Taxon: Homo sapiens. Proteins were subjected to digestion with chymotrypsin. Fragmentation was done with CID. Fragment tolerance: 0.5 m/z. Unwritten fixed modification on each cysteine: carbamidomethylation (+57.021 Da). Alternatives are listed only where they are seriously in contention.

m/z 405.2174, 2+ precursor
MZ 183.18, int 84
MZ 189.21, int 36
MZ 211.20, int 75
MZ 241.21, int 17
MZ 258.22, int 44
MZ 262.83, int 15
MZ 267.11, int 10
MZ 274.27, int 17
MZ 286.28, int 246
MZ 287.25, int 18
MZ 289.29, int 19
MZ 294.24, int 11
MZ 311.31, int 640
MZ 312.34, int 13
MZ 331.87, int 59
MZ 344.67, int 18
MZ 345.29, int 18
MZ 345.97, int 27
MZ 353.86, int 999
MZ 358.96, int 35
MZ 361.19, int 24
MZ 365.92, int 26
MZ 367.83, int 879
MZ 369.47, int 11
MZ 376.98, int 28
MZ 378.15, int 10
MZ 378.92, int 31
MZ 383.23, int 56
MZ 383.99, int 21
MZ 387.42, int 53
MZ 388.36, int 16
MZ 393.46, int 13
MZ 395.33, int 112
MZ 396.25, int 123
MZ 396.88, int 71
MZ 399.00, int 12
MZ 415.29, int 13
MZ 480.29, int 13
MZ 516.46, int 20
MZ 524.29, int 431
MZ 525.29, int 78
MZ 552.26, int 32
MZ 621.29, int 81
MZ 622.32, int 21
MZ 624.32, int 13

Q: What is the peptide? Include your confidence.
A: TRHEPIG [near certain, 99%]

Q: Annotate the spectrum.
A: 189.21 y2; 258.22 b2; 286.28 y3; 311.31 b5^2+; 367.83 b6^2+; 395.33 b3; 396.25 p-H2O^2+; 524.29 b4; 525.29 b4 M+1; 552.26 y5; 621.29 b5; 622.32 b5 M+1

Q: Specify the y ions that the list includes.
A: y2, y3 and y5.